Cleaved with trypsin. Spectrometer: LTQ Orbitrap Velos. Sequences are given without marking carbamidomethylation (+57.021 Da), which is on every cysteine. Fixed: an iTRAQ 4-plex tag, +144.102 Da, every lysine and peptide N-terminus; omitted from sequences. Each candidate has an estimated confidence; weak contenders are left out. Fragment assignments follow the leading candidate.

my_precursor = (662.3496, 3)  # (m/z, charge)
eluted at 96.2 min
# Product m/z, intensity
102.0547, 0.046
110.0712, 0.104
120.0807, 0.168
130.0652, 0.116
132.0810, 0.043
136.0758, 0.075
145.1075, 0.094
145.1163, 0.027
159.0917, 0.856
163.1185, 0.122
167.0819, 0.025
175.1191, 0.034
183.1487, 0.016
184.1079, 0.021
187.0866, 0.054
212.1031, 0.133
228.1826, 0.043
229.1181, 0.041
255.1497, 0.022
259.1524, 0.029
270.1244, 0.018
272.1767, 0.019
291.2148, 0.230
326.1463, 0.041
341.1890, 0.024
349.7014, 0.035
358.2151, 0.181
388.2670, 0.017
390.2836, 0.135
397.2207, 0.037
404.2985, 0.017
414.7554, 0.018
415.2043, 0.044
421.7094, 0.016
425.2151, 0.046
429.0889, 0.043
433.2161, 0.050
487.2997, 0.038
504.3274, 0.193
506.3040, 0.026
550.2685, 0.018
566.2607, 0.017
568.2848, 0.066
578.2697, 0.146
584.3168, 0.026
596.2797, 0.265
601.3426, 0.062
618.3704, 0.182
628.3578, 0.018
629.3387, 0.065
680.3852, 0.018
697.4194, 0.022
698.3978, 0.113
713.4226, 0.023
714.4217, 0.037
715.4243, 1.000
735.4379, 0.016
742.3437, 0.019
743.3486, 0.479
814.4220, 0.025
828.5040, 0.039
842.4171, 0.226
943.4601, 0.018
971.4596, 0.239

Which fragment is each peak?
291.2148  y1
390.2836  y2
504.3274  y3
618.3704  y4
715.4243  y5
358.2151  y5^2
828.5040  y6
414.7554  y6^2
259.1524  b1
433.2161  b3
596.2797  b4
743.3486  b5
842.4171  b6
971.4596  b7
487.2997  y3-NH3
601.3426  y4-NH3
698.3978  y5-NH3
349.7014  y5-NH3^2
415.2043  b3-H2O
578.2697  b4-H2O
568.2848  a4
814.4220  a6
943.4601  a7
184.1079  int. PN-CO
212.1031  int. PN
229.1181  int. VE
326.1463  int. PNN
397.2207  int. WIP
425.2151  int. PNNV
102.0547  Imm-E
120.0807  Imm-F
136.0758  Imm-Y
159.0917  Imm-W

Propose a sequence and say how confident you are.
NSSYFVEWIPNNVK
Match confidence: high

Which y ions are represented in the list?
y1, y2, y3, y4, y5 and y6.

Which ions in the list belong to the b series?
b1, b3, b4, b5, b6 and b7.

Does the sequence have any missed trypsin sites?
It has none.